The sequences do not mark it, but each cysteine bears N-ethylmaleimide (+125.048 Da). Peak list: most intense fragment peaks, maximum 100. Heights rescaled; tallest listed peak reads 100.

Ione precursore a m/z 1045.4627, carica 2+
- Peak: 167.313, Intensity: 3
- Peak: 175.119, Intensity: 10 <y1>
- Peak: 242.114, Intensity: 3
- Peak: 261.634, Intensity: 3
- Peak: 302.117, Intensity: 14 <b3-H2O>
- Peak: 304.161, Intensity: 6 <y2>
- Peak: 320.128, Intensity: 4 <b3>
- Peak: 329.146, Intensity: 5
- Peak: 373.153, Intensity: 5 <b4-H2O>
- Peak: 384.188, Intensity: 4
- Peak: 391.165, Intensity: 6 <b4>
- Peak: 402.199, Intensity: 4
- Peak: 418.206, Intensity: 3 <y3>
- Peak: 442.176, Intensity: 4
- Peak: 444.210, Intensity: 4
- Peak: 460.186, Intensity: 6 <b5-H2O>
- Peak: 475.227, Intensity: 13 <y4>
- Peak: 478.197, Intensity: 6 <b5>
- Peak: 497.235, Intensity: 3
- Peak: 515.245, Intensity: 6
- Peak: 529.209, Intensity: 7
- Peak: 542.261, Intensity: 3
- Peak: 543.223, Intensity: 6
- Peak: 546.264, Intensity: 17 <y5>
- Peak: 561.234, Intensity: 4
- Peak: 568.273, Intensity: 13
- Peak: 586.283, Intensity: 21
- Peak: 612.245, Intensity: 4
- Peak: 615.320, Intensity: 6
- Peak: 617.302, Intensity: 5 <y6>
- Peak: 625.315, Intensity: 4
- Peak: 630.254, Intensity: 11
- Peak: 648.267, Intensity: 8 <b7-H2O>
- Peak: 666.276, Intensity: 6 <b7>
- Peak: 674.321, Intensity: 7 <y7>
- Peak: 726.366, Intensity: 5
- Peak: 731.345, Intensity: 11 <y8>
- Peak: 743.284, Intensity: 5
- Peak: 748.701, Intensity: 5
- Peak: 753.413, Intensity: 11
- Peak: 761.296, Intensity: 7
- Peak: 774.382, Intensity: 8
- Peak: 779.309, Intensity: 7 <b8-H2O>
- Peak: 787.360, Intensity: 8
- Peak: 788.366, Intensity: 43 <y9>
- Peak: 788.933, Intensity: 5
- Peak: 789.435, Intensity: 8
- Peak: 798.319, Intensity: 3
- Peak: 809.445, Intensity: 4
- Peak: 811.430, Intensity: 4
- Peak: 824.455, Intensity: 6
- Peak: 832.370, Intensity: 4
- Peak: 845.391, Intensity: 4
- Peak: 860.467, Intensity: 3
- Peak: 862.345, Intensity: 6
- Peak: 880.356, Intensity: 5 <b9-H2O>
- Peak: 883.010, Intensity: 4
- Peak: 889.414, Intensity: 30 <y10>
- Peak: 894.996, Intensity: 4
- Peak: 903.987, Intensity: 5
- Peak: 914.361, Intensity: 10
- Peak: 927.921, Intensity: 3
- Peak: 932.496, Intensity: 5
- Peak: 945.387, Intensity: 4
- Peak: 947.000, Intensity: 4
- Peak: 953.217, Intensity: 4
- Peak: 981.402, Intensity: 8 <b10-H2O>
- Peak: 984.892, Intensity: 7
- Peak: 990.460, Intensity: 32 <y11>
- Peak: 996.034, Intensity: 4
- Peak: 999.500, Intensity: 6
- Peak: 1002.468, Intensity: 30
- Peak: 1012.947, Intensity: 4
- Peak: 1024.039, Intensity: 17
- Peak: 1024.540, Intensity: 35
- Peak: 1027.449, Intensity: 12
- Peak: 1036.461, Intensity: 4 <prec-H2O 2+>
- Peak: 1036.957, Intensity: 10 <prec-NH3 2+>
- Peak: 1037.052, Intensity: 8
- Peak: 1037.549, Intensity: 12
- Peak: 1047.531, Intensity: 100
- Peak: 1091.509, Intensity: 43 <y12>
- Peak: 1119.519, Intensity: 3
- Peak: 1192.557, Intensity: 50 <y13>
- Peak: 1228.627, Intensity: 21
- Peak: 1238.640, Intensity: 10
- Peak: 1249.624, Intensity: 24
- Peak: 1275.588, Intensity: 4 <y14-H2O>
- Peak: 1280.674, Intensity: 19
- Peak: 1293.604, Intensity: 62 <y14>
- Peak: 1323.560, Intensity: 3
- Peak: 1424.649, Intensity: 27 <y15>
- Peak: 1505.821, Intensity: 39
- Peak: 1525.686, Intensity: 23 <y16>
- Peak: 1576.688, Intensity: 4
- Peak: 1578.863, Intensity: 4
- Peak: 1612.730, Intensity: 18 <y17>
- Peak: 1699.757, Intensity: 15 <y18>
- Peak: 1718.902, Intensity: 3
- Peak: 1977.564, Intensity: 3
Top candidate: MSTASSTMTTTTTGGGAAGNER (confidence 0.99)
Backbone bonds with an ion: 19 of 21 | Protein: Abelson interacting protein, isoform D (Abi, A0A0B4K774) | Residues: 260-281 | Organism: Drosophila melanogaster

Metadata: The sample under study is from Drosophila melanogaster. Experimental condition: strain: S2R+; material: cells; silac mix: Hakai knockdown (heavy) vs lacZ control knockdown (light), forward. Protease: trypsin. Measured on Q Exactive Plus (HCD).